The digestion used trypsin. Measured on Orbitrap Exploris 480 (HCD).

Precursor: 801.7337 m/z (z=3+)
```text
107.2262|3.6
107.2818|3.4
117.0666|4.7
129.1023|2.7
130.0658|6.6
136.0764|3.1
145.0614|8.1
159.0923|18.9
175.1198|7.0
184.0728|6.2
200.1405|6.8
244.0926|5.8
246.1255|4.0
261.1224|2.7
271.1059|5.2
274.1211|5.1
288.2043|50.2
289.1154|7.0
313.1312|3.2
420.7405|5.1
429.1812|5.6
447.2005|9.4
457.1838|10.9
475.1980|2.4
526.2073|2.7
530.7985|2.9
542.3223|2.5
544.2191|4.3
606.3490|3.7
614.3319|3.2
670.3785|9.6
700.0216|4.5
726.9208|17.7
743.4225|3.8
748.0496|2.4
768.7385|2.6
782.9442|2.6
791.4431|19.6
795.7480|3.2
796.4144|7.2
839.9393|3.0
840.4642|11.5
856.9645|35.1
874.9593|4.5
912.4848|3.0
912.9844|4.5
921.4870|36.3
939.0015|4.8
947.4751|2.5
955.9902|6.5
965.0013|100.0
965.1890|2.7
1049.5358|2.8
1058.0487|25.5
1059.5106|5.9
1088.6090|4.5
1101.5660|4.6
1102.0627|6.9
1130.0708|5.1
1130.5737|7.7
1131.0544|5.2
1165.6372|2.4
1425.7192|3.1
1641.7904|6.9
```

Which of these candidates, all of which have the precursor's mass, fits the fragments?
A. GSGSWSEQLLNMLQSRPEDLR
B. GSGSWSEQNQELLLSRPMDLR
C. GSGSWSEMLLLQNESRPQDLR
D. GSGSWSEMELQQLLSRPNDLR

Chosen: D (GSGSWSEMELQQLLSRPNDLR). Matched fragment ions of the b and y series: 11 for A, 11 for B, 12 for C and 17 for D.

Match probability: 99%
Peak assignments: a2 (117.0666); b2 (145.0614); imm W (159.0923); y1 (175.1198); b3-18 (184.0728); int(SW-28) (246.1255); a4 (261.1224); b4-18 (271.1059); int(SW) (274.1211); y2 (288.2043); b4 (289.1154); a5 (447.2005); b5-18 (457.1838); b5 (475.1980); y9^2+ (542.3223); b6-18 (544.2191); y10^2+ (606.3490); y5 (614.3319); y11^2+ (670.3785); y12^2+ (726.9208); y13^2+ (791.4431); y14^2+ (856.9645); y15-18^2+ (912.4848); y15-18^2+ isotope (912.9844); y15^2+ (921.4870); y16-18^2+ (955.9902); y16^2+ (965.0013); y17-17^2+ (1049.5358); y17^2+ (1058.0487); y18^2+ (1101.5660); y18^2+ isotope (1102.0627); y19^2+ (1130.0708); y19^2+ isotope (1130.5737)